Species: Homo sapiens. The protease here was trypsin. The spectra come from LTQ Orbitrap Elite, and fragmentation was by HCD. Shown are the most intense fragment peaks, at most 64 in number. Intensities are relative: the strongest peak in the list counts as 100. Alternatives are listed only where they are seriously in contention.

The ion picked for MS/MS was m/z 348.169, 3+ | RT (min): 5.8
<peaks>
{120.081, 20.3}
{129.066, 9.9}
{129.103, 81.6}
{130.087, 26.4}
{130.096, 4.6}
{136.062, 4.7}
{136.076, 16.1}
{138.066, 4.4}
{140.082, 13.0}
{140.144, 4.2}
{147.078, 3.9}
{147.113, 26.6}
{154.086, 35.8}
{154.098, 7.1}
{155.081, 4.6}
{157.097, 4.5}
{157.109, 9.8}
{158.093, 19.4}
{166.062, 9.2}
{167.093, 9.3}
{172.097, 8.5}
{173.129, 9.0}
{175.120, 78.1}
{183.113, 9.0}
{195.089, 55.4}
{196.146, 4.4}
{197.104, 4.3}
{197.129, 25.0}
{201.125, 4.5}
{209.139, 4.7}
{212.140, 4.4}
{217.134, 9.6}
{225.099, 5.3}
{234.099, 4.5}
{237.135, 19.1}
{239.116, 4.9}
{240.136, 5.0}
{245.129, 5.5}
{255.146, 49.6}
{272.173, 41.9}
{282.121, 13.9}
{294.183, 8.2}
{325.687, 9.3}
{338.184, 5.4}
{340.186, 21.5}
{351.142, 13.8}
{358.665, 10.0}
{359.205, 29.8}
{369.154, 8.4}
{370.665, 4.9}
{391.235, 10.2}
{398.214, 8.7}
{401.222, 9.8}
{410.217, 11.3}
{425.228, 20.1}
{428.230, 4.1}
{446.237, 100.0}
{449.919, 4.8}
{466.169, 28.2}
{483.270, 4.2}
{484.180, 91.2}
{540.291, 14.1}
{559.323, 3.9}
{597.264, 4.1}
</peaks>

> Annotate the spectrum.
y1-H2O+ at 157.109 | y1-NH3+ at 158.093 | a2+ at 167.093 | internal-IS-CO at 173.129 | y1+ at 175.120 | internal-IS-H2O at 183.113 | b2+ at 195.089 | internal-IS at 201.125 | y2-NH3+ at 255.146 | y2+ at 272.173 | b3+ at 282.121 | b4-H2O+ at 351.142 | y3+ at 359.205 | b4+ at 369.154 | y4-H2O+ at 428.230 | y4+ at 446.237 | b5-H2O+ at 466.169 | b5+ at 484.180 | y5+ at 559.323 | b6+ at 597.264

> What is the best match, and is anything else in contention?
{"HGSSDISSPR": "99%"}